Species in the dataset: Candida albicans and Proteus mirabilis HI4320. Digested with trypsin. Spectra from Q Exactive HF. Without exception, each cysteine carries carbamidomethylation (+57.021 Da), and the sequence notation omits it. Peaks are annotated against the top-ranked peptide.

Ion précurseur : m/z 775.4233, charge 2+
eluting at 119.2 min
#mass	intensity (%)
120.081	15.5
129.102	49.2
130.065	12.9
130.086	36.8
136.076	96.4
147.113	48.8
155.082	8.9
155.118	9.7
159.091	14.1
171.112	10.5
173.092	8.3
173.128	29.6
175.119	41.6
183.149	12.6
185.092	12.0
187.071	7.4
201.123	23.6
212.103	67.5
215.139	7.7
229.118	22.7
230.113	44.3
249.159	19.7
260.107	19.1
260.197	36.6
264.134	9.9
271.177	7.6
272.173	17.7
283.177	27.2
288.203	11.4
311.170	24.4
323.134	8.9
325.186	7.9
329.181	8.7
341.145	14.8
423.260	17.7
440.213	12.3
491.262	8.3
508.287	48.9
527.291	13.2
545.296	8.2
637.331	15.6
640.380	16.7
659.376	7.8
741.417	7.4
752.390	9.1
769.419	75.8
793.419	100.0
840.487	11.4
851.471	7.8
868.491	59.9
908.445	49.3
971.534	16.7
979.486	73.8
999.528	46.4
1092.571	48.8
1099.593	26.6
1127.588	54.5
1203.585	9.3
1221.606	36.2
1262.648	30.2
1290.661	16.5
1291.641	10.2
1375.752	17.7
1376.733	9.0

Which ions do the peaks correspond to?
y1-H2O (129.10), y1-NH3 (130.09), imm. Y (136.08), y1 (147.11), y2 (260.20), y3 (423.26), b8-H2O(2+) (491.26), b4 (527.29), b5 (640.38), b6-NH3 (752.39), b6 (769.42), b7 (868.49), a8 (971.53), b8 (999.53), a9 (1099.59), b9 (1127.59), a10 (1262.65), b10 (1290.66)

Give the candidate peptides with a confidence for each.
#1 REQLIEVMQYLK, probability 99%
Further peaks fit a co-eluting peptide: GATVELADGVEGYLR, 2+, precursor 775.40. Ions: y1 (175.12), b3 (230.11), y2 (288.20), b4 (329.18), y4 (508.29), y5 (637.33), y7 (793.42), y8 (908.45), y9 (979.49), y10 (1092.57), y11 (1221.61)